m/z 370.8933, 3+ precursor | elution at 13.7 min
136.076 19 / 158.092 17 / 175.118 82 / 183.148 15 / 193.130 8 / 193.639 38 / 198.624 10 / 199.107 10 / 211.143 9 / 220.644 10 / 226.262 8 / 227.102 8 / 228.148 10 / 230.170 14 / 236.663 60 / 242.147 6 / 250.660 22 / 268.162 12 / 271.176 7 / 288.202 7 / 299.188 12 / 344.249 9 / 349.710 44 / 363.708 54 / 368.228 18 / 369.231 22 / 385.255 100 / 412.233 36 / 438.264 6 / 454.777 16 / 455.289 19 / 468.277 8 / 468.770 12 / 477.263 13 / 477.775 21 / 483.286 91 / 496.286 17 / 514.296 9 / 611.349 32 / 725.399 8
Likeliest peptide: [TMT6plex]-RNPEPLR
Confidence: medium, 80%
Other contenders: -
Observed mass: 1109.658 Da
Annotated peaks:
175.12 → y1 +R
288.20 → y2 +L
385.26 → y3 +P
193.13 → y3^2+
514.30 → y4 +E
611.35 → y5 +P
725.40 → y6 +N
193.64 → b1^2+ +[TMT6plex]-R
250.66 → b2^2+ +N
299.19 → b3^2+ +P
363.71 → b4^2+ +E
412.23 → b5^2+ +P
468.77 → b6^2+ +L
158.09 → y1-17
271.18 → y2-17
368.23 → y3-17
496.29 → y4-18
483.29 → b2-17
242.15 → b2-17^2+
183.15 → int. PL-28
199.11 → int. PE-28
211.14 → int. PL
227.10 → int. PE
230.17 → cleaved tag

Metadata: Material from Homo sapiens was analysed. Sample conditions: strain: SaOS-2; material: osteosarcoma cells; tmt mix: MST4 overexpression and empty vector control, three replicates each. Protein digestion was performed with trypsin. For these measurements the instrument was Orbitrap Fusion and fragmentation was done by HCD.